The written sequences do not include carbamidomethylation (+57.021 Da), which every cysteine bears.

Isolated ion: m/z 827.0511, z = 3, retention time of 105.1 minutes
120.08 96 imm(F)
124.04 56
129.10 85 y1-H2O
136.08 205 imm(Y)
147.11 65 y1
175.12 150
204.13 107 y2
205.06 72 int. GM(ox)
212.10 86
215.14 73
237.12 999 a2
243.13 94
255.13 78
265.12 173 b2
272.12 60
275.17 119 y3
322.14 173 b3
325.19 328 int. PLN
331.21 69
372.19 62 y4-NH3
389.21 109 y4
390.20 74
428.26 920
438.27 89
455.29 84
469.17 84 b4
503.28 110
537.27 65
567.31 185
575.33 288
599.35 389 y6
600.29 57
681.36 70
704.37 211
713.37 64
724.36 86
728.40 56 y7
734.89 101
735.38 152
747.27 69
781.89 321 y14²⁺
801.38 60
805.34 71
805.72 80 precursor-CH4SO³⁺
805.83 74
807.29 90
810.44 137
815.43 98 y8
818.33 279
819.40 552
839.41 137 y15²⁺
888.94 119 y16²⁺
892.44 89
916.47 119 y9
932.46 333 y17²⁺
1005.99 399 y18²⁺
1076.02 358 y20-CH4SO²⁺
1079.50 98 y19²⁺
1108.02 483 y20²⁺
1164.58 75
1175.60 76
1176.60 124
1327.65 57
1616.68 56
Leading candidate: TYGM(ox)FSVDFRDEVTSEPLNAGK
Reliability: secure
PTMs: oxidation on M4 | Formula: C108H163N27O38S | Calculated monoisotopic mass: 2478.1373 Da | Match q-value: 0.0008 | Protein's organism: Homo sapiens | Measured neutral mass: 2478.131 Da

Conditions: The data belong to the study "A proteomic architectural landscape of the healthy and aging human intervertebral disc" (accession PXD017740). Sample from Homo sapiens. Sample details: material: intervertebral disc; extract: 4M guanidine hydrochloride extract, tryptic peptides; fraction: high pH reversed-phase fraction 2. The enzyme used for digestion was trypsin. Fragment spectra were generated by HCD and measured on Orbitrap Fusion Lumos.